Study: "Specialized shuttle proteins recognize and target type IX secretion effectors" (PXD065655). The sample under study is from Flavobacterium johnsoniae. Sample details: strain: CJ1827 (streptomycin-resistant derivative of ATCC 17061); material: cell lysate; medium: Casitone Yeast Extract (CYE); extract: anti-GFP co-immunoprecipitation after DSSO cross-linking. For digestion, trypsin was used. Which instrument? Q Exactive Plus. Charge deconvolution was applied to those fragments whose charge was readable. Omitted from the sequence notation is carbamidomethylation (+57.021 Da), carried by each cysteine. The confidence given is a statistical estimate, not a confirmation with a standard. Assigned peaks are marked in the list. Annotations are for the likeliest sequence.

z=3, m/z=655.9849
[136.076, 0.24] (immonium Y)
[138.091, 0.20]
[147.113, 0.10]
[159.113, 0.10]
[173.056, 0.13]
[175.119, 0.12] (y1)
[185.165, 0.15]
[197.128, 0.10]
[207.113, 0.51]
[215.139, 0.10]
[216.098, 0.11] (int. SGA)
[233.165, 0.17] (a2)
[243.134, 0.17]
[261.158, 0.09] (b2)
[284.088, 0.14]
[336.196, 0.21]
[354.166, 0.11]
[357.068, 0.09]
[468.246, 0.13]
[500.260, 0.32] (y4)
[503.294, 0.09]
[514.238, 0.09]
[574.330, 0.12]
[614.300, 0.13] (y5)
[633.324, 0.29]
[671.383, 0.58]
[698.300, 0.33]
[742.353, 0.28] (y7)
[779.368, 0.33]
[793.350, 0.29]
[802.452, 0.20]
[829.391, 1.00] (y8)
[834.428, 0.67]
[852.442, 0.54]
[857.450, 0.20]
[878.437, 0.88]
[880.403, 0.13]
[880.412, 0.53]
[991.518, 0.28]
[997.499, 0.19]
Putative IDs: {"IFAGEYAAQSVSGANPNNR": 0.90}
PTMs: none; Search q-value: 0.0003; Source protein: non-reducing end alpha-L-arabinofuranosidase (Fjoh_3113, A5FF88); Protein positions: 462-480; Order not fixed by the main ion series: I1-F2, A3-V11, G13-A14, P16-N18